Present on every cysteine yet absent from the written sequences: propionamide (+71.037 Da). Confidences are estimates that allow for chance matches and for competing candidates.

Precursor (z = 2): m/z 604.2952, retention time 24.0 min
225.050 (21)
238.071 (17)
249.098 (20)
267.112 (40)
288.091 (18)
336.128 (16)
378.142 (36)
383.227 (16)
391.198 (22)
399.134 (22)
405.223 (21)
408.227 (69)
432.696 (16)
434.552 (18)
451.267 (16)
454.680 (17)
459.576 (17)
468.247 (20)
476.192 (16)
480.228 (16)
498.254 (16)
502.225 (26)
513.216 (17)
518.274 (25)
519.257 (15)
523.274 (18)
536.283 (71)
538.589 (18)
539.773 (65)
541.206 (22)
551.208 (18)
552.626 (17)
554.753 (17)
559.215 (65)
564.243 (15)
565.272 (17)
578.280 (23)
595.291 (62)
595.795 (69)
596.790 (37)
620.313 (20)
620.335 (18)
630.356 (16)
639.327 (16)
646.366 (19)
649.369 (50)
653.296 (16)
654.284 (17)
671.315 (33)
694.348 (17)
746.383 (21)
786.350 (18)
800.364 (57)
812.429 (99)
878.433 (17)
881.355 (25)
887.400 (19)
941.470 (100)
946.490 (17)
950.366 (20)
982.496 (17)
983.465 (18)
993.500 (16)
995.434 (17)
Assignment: EHEYIQNFK (confidence 99%)
Formula: C55H78N14O17
Theoretical neutral mass: 1206.5669 Da
Mass error: +7.4 ppm
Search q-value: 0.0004
Protein: Microtubule-associated protein RP/EB family member 1 (MAPRE1, Q15691)
Position in protein: 68-76
Species: Homo sapiens
Specificity: one end was not made by the enzyme
Residues whose order the peaks leave open: N7-K9
Annotated peaks:
225.050 (21) (unassigned)
238.071 (17) (unassigned)
249.098 (20) (b(2)-H2O)
267.112 (40) (b(2))
288.091 (18) (unassigned)
336.128 (16) (unassigned)
378.142 (36) (b(3)-H2O)
383.227 (16) (unassigned)
391.198 (22) (y(3)-NH3)
399.134 (22) (unassigned)
405.223 (21) (unassigned)
408.227 (69) (y(3))
432.696 (16) (unassigned)
434.552 (18) (unassigned)
451.267 (16) (unassigned)
454.680 (17) (unassigned)
459.576 (17) (unassigned)
468.247 (20) (unassigned)
476.192 (16) (unassigned)
480.228 (16) (unassigned)
498.254 (16) (unassigned)
502.225 (26) (unassigned)
513.216 (17) (unassigned)
518.274 (25) (y(4)-H2O)
519.257 (15) (y(4)-NH3)
523.274 (18) (unassigned)
536.283 (71) (y(4))
538.589 (18) (unassigned)
539.773 (65) (y(8)^2)
541.206 (22) (b(4)-H2O)
551.208 (18) (unassigned)
552.626 (17) (unassigned)
554.753 (17) (unassigned)
559.215 (65) (b(4))
564.243 (15) (unassigned)
565.272 (17) (unassigned)
578.280 (23) (unassigned)
595.291 (62) (p-H2O^2)
595.795 (69) (p-H2O^2 iso1)
596.790 (37) (unassigned)
620.313 (20) (unassigned)
620.335 (18) (unassigned)
630.356 (16) (unassigned)
639.327 (16) (unassigned)
646.366 (19) (unassigned)
649.369 (50) (y(5))
653.296 (16) (unassigned)
654.284 (17) (b(5)-H2O)
671.315 (33) (unassigned)
694.348 (17) (unassigned)
746.383 (21) (unassigned)
786.350 (18) (unassigned)
800.364 (57) (b(6))
812.429 (99) (y(6))
878.433 (17) (unassigned)
881.355 (25) (unassigned)
887.400 (19) (unassigned)
941.470 (100) (y(7))
946.490 (17) (unassigned)
950.366 (20) (unassigned)
982.496 (17) (unassigned)
983.465 (18) (unassigned)
993.500 (16) (unassigned)
995.434 (17) (unassigned)

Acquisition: The biological source of the sample is Homo sapiens. The sample: material: cerebral cortex; clinical group: Alzheimer disease; extract: sarkosyl-insoluble fraction. The peptides result from digestion with trypsin. MS/MS acquired on timsTOF Pro.